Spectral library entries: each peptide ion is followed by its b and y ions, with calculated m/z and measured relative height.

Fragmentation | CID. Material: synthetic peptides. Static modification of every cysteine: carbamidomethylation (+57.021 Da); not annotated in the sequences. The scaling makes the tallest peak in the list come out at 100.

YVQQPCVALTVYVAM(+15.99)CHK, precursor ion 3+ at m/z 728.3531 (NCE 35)
1. 263.139: 5 (b2)
2. 284.172: 1 (y2)
3. 296.123: 1 (y4(2+))
4. 381.175: 1 (y6(2+))
5. 391.198: 7 (b3)
6. 444.202: 1 (y3)
7. 462.707: 1 (y7(2+))
8. 512.241: 1 (y8(2+))
9. 519.256: 8 (b4)
10. 562.765: 2 (y9(2+))
11. 591.238: 3 (y4)
12. 616.309: 3 (b5)
13. 619.307: 6 (y10(2+))
14. 654.826: 4 (y11(2+))
15. 662.275: 5 (y5)
16. 704.360: 6 (y12(2+))
17. 761.343: 2 (y6)
18. 776.340: 1 (b6)
19. 784.375: 3 (y13(2+))
20. 832.901: 100 (y14(2+))
21. 875.408: 1 (b7)
22. 896.931: 42 (y15(2+))
23. 924.407: 6 (y7)
24. 946.445: 1 (b8)
25. 960.960: 28 (y16(2+))
26. 1010.494: 3 (y17(2+))
27. 1023.475: 1 (y8)
28. 1059.529: 1 (b9)
29. 1124.523: 1 (y9)
30. 1160.577: 1 (b10)
31. 1237.607: 1 (y10)
32. 1259.645: 1 (b11)
33. 1308.644: 2 (y11)
34. 1407.712: 1 (y12)
35. 1567.743: 1 (y13)

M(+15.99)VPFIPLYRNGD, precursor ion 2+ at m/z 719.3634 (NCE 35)
1. 247.111: 9 (b2)
2. 305.109: 1 (y3)
3. 344.164: 1 (b3)
4. 369.182: 1 (y6(2+))
5. 417.709: 1 (y7(2+))
6. 461.210: 5 (y4)
7. 474.251: 1 (y8(2+))
8. 491.232: 6 (b4)
9. 567.312: 1 (b9(2+))
10. 596.311: 100 (y10(2+))
11. 604.316: 46 (b5)
12. 624.274: 5 (y5)
13. 624.334: 5 (b10(2+))
14. 652.845: 8 (b11(2+))
15. 701.369: 7 (b6)
16. 737.358: 1 (y6)
17. 814.453: 2 (b7)
18. 834.410: 71 (y7)
19. 947.495: 8 (y8)
20. 977.516: 5 (b8)
21. 1094.563: 1 (y9)
22. 1133.618: 1 (b9)
23. 1191.616: 55 (y10)
24. 1247.661: 1 (b10)
25. 1290.684: 1 (y11)

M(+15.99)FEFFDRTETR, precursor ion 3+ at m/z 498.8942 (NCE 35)
1. 175.119: 3 (y1)
2. 203.108: 7 (y3(2+))
3. 253.632: 1 (y4(2+))
4. 276.167: 19 (y2)
5. 295.111: 16 (b2)
6. 331.683: 14 (y5(2+))
7. 389.196: 14 (y6(2+))
8. 405.209: 3 (y3)
9. 424.154: 12 (b3)
10. 462.730: 46 (y7(2+))
11. 495.213: 1 (b7(2+))
12. 506.257: 3 (y4)
13. 536.265: 100 (y8(2+))
14. 545.737: 1 (b8(2+))
15. 571.222: 3 (b4)
16. 600.786: 86 (y9(2+))
17. 610.258: 7 (b9(2+))
18. 660.782: 1 (b10(2+))
19. 662.358: 1 (y5)
20. 674.320: 46 (y10(2+))
21. 718.291: 1 (b5)
22. 777.385: 1 (y6)
23. 833.317: 1 (b6)
24. 989.419: 1 (b7)
25. 1090.466: 1 (b8)

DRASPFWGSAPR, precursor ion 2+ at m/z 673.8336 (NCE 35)
1. 272.135: 4 (b2)
2. 272.172: 4 (y2)
3. 337.174: 1 (y6(2+))
4. 343.172: 1 (b3)
5. 343.209: 1 (y3)
6. 410.709: 1 (y7(2+))
7. 430.204: 3 (b4)
8. 430.241: 3 (y4)
9. 430.706: 3 (b7(2+))
10. 459.217: 1 (b8(2+))
11. 459.235: 1 (y8(2+))
12. 487.262: 5 (y5)
13. 527.257: 1 (b5)
14. 538.251: 1 (b10(2+))
15. 538.270: 1 (y10(2+))
16. 586.778: 1 (b11(2+))
17. 616.320: 100 (y11(2+))
18. 820.410: 1 (y7)
19. 860.405: 2 (b7)
20. 917.426: 13 (b8)
21. 917.463: 13 (y8)
22. 1004.458: 6 (b9)
23. 1004.495: 6 (y9)
24. 1075.496: 16 (b10)
25. 1075.532: 16 (y10)
26. 1172.548: 2 (b11)